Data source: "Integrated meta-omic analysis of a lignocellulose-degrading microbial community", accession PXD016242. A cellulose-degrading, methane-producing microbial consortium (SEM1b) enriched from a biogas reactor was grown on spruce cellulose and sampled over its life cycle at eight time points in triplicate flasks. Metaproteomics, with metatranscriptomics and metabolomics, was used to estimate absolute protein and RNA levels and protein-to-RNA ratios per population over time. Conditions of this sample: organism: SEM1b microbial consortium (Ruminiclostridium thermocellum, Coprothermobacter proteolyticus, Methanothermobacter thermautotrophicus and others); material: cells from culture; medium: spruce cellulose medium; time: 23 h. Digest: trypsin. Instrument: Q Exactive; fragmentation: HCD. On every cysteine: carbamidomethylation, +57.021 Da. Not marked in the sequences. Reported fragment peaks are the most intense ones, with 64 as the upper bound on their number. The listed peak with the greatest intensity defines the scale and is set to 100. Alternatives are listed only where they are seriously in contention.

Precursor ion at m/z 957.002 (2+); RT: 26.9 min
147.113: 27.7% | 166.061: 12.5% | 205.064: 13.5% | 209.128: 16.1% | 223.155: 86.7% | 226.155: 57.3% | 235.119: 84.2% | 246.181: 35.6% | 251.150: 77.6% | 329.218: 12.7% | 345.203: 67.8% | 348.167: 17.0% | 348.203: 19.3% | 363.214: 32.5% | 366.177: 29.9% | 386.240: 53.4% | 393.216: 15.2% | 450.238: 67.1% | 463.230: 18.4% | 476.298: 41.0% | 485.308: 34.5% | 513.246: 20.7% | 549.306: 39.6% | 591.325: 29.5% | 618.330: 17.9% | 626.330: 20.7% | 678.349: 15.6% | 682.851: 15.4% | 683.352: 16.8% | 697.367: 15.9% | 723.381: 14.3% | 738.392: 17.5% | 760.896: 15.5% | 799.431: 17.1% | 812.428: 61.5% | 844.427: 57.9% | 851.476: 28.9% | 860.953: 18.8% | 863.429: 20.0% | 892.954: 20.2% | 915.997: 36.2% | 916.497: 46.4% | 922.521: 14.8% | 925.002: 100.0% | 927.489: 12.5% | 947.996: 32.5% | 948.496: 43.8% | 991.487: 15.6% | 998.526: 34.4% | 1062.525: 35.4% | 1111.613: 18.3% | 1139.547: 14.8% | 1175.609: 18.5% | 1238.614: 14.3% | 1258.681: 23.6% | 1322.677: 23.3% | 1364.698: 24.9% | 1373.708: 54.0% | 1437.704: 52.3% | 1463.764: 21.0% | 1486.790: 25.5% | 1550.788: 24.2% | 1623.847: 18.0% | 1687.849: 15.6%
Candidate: KPHIDFLAQNAEVGM[Oxidation]VK
Conf.: 99%
Not ruled out: none close
Modifications: oxidation on M15; Molecular formula: C85H137N23O25S; Monoisotopic mass: 1911.9877 Da; Intensity explained: 91%; Backbone bonds with an ion: 15 of 16; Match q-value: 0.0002; Protein: Proposed homoserine kinase (Cthe_1292, A3DEZ5); Residues: 30-46; Organism: Acetivibrio thermocellus; Precursor neutral mass: 1911.989 Da; Order taken from the database: N10-A11
Identified fragments: 147.113 = y1, 205.064 = internal GM[Oxidation], 209.128 = b2-NH3, 223.155 = internal HI-CO, 226.155 = b2, 235.119 = internal PH, 246.181 = y2, 251.150 = internal HI, 329.218 = y3-CH4SO, 345.203 = b3-H2O, 348.203 = internal PHI, 363.214 = b3, 366.177 = internal HID, 386.240 = y4-CH4SO, 393.216 = y3, 450.238 = y4, 463.230 = internal PHID, 476.298 = b4, 485.308 = y5-CH4SO, 513.246 = internal HIDF, 549.306 = y5, 591.325 = b5, 618.330 = b11++, 678.349 = y6, 682.851 = b12++, 683.352 = b12++ M+1, 723.381 = b13-H2O++, 738.392 = b6, 760.896 = b14++, 799.431 = y8-CH4SO, 812.428 = y15-CH4SO++, 844.427 = y15++, 851.476 = b7, 860.953 = y16-CH4SO++, 863.429 = y8, 892.954 = y16++, 922.521 = b8, 925.002 = prec-CH4SO++, 927.489 = y9-CH4SO, 947.996 = prec-H2O++, 948.496 = prec-NH3++, 991.487 = y9, 998.526 = y10-CH4SO, 1062.525 = y10, 1111.613 = y11-CH4SO, 1175.609 = y11, 1258.681 = y12-CH4SO, 1322.677 = y12, 1364.698 = b12, 1373.708 = y13-CH4SO, 1437.704 = y13, 1463.764 = b13, 1486.790 = y14-CH4SO, 1550.788 = y14, 1623.847 = y15-CH4SO, 1687.849 = y15